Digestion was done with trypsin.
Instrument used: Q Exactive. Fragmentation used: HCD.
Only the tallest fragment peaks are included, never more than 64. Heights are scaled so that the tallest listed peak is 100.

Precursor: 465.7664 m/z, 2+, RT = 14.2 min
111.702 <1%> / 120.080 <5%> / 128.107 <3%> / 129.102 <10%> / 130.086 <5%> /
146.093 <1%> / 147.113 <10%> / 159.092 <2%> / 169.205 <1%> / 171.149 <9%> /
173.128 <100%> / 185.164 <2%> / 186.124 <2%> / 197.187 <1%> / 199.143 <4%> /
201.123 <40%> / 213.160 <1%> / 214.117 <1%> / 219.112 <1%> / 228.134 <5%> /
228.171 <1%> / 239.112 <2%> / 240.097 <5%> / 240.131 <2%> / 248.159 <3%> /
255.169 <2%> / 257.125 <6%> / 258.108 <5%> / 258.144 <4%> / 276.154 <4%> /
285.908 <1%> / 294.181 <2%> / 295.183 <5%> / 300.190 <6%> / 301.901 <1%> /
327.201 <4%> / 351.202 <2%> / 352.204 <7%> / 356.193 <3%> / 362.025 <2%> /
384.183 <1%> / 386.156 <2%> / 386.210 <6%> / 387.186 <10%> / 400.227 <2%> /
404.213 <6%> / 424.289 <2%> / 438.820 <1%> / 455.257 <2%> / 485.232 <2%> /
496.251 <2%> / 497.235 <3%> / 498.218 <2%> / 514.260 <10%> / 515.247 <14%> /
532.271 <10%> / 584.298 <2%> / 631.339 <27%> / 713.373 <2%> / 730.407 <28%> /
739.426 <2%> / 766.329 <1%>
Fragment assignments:
- 147.113: y(1) +K
- 276.154: y(2) +E
- 404.213: y(3) +Q
- 532.271: y(4) +Q
- 631.339: y(5) +V
- 730.407: y(6) +V
- 201.123: b(2) +SL
- 300.190: b(3) +V
- 129.102: y(1)-H2O
- 130.086: y(1)-NH3
- 258.144: y(2)-H2O
- 387.186: y(3)-NH3
- 514.260: y(4)-H2O
- 515.247: y(4)-NH3
- 173.128: a(2)
- 171.149: internal VV-CO
- 185.164: internal LV-CO
- 199.143: internal VV
- 213.160: internal LV
- 228.134: internal VQ
- 240.097: internal QE-H2O
- 257.125: internal QQ
- 258.108: internal QE
- 327.201: internal VVQ
- 356.193: internal VQQ
- 455.257: internal VVQQ
- 485.232: internal VQQE
Suggested sequence: SLVVQQEK (confidence 0.99)
Modified residues: none
Formula: C40H71N11O14
Mass error: +0.1 ppm
Share of listed intensity explained: 81%
Backbone bonds with an ion: 6 of 7
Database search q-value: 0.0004
Residues whose order the peaks leave open: S1-L2